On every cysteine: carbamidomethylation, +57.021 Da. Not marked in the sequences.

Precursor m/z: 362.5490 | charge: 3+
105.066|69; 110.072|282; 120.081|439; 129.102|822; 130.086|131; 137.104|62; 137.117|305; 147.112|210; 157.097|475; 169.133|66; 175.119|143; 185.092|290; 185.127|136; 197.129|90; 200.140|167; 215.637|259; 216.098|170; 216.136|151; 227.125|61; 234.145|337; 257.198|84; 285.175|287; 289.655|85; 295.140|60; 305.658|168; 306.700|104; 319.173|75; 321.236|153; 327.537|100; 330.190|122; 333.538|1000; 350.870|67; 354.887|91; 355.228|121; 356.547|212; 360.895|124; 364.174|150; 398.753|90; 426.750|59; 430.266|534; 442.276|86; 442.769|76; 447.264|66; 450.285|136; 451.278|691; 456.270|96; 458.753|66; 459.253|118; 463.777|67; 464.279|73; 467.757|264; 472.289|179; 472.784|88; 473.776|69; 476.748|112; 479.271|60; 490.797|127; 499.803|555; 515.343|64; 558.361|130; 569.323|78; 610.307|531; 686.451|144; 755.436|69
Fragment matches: 333.54 y9+++, 129.10 y1-H2O+, 451.28 y8++, 499.80 y9++, 430.27 y4+, 157.10 a2+, 234.15 y2+, 185.09 b2+, 215.64 y4++, 356.55 parent-H2O+++, 147.11 y1+, 472.29 int SQKK, 216.14 y2-H2O+, 686.45 y6+, 130.09 y1-NH3+, 558.36 y5+, 490.80 y9-H2O++, 398.75 y7-H2O++, 442.28 y8-H2O++, 442.77 y8-NH3++, 426.75 b8++
Candidate: SPSQKKPVSK - very high
Modifications: none; Calculated mass: 1084.6241 Da; Protein: Core histone macro-H2A.1 (MACROH2A1, O75367); Species: Homo sapiens; Residues whose order the peaks leave open: S3-Q4, P7-V8

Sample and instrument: The sample was sourced from Homo sapiens. Recorded for this sample: material: FFPE prostate tissue; extract: whole cell protein extract; method: super-SILAC spike-in, SAX fractionation, Q Exactive. Digest: trypsin. Note that fragmentation was by HCD.